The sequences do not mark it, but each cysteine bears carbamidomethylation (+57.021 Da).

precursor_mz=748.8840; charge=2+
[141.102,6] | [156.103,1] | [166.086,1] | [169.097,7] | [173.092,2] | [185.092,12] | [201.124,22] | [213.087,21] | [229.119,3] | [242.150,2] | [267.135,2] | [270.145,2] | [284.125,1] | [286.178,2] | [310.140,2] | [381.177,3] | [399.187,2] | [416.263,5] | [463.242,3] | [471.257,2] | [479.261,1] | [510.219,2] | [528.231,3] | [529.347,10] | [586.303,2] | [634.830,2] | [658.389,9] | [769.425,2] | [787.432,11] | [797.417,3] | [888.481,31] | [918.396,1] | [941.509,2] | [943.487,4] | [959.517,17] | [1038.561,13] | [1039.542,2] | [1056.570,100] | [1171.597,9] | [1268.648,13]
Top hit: DIPDPATEEIRQL (0.99)
PTMs: none | Molecular formula: C64H105N17O24 | Calculated monoisotopic mass: 1495.7518 Da | Matched intensity: 94% | Protein: Peroxisomal membrane protein PEX14 (prx-14, Q93930) | Protein positions: 118-130 | Species: Caenorhabditis elegans | Measured neutral mass: 1495.753 Da
Fragment ions: 141.102 is internal PA-CO; 169.097 is internal PA; 173.092 is internal AT; 185.092 is internal PD-CO; 201.124 is a2; 213.087 is internal PD; 229.119 is b2; 242.150 is y2-H2O; 270.145 is internal PAT; 284.125 is internal DPA; 310.140 is internal PDP; 381.177 is internal PDPA; 399.187 is internal PATE; 416.263 is y3; 471.257 is y8-H2O²⁺; 528.231 is internal PATEE; 529.347 is y4; 586.303 is y10²⁺; 634.830 is y11²⁺; 658.389 is y5; 769.425 is y6-H2O; 787.432 is y6; 888.481 is y7; 941.509 is y8-H2O; 959.517 is y8; 1038.561 is y9-H2O; 1039.542 is y9-NH3; 1056.570 is y9; 1171.597 is y10; 1268.648 is y11

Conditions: The sample derives from Caenorhabditis elegans. Experimental condition: strain: syp-4::ha(ie29); gfp::cosa-1(meIs8); genotype: HA-tagged SYP-4, GFP-tagged COSA-1; material: meiotic nuclei from germline; time: young adult (48 hours after L1); medium: peptone-enriched nematode growth medium with E. coli OP50; treatment: bait: anti-HA antibody (SYP-4::HA); extract: anti-HA immunoprecipitation, in-gel digestion. Proteins were digested with chymotrypsin.